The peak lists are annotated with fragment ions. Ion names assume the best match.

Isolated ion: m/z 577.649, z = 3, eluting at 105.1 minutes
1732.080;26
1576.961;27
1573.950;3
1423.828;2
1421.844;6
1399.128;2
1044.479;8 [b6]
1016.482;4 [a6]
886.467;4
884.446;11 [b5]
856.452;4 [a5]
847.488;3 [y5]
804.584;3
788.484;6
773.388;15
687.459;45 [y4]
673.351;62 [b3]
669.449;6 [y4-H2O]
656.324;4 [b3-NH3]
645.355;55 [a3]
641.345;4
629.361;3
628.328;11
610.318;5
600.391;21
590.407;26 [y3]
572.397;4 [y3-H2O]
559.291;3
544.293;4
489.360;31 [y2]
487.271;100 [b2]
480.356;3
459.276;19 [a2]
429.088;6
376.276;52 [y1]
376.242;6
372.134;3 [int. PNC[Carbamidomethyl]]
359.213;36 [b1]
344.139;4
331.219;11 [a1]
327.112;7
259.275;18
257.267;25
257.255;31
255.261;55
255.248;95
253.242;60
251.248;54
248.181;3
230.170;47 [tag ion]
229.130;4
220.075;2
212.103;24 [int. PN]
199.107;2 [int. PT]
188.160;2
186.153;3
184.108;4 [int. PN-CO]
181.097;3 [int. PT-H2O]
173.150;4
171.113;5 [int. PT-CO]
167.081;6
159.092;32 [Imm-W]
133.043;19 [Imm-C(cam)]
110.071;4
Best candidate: [TMT6plex]-EQWPNC[Carbamidomethyl]PTLK[TMT6plex], 99%
Elemental formula: C72[13C]8H125N17[15N]2O21S
Intensity explained: 53%
Stretches of unproven order: P4-N5

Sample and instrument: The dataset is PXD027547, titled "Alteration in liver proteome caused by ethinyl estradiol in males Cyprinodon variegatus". Taxon: Cyprinodon variegatus. Sample details: run type: fraction series; material: liver; sex: male; TMT mix: 5 ethinyl estradiol 100 ng/L pools and 5 solvent control (DMSO) pools; time: 7 days exposure. For digestion, trypsin was used. What were the spectra measured on? LTQ Orbitrap Elite.